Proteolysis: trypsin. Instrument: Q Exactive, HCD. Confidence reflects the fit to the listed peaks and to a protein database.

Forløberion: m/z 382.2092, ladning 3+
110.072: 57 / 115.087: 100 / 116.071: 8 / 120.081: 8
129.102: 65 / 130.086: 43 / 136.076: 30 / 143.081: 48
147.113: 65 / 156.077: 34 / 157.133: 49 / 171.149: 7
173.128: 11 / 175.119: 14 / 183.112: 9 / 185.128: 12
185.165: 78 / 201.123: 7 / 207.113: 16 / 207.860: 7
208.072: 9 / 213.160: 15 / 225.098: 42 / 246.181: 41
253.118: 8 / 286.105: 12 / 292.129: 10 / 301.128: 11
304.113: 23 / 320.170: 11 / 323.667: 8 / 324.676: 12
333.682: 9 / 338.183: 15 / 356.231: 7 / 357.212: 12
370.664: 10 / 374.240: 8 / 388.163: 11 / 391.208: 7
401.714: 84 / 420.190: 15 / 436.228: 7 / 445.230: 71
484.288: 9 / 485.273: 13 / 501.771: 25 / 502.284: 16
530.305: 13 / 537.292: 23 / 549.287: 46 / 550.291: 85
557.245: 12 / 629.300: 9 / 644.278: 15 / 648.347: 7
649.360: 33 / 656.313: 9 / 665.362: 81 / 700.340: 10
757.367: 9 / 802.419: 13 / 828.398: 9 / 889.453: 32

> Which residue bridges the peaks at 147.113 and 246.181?
Subtraction gives 99.068, which matches the residue mass of valine (V) (99.068).

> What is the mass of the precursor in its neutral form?
1143.606 Da, from (m/z − 1.00728) × 3.

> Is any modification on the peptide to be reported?
Modifications to report: none.

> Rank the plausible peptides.
AALSHYQQVK
Assignment confidence: 99%

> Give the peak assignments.
  115.09 a2
  401.71 y6²⁺
  665.36 y5
  445.23 y7²⁺
  129.10 y1-H2O
  147.11 y1
  110.07 immonium H
  157.13 AL-CO internal
  143.08 b2
  130.09 y1-NH3
  225.10 SH internal
  246.18 y2
  889.45 y7
  136.08 immonium Y
  501.77 y8²⁺
  537.29 y9²⁺
  420.19 YQQ internal
  338.18 LSH internal
  802.42 y6
  485.27 y4-NH3
  185.13 AL internal
  557.25 HYQQ internal
  357.21 y3-NH3
  388.16 SHY internal
  320.17 LSH-H2O internal
  173.13 LS-CO internal
  301.13 HY internal
  292.13 YQ internal
  183.11 LS-H2O internal
  484.29 y4-H2O
  374.24 y3
  436.23 y7-H2O²⁺
  201.12 LS internal
  356.23 y3-H2O

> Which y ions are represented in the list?
y1, y2, y3, y5, y6, y7, y8 and y9.